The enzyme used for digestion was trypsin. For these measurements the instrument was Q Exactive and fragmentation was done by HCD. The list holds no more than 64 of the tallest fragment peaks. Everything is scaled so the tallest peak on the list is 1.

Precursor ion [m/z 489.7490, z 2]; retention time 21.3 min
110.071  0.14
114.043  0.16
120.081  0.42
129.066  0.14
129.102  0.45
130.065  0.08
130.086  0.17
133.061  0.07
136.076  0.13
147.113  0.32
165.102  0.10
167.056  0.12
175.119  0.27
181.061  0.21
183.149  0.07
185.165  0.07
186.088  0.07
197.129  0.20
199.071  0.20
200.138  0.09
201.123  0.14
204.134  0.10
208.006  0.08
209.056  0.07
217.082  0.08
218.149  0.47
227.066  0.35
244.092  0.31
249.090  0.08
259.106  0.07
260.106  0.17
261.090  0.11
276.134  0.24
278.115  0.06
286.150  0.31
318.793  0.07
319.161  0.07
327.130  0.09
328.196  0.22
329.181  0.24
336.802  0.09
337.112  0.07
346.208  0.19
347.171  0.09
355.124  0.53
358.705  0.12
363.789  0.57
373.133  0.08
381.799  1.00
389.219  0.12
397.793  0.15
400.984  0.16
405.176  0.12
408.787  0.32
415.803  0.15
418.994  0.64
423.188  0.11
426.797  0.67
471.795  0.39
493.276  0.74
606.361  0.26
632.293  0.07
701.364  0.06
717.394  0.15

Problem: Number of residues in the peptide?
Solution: Peptide length = 8 residues.

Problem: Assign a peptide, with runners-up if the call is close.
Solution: EDQIFQAK [0.99]

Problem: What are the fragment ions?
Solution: 120.08: imm F; 129.10: y1-H2O; 130.09: y1-NH3; 147.11: y1; 200.14: y2-H2O; 201.12: y2-NH3; 217.08: a2; 218.15: y2; 227.07: b2-H2O; 328.20: y3-H2O; 329.18: y3-NH3; 346.21: y3; 347.17: int. FQA; 355.12: b3-H2O; 373.13: b3; 389.22: int. QIF; 493.28: y4; 606.36: y5; 717.39: y6-NH3

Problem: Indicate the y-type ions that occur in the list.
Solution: y1, y2, y3, y4 and y5.

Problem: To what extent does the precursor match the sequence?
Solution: The error is +1.7 ppm relative to the theoretical m/z of 489.7482.

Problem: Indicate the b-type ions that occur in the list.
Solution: b3.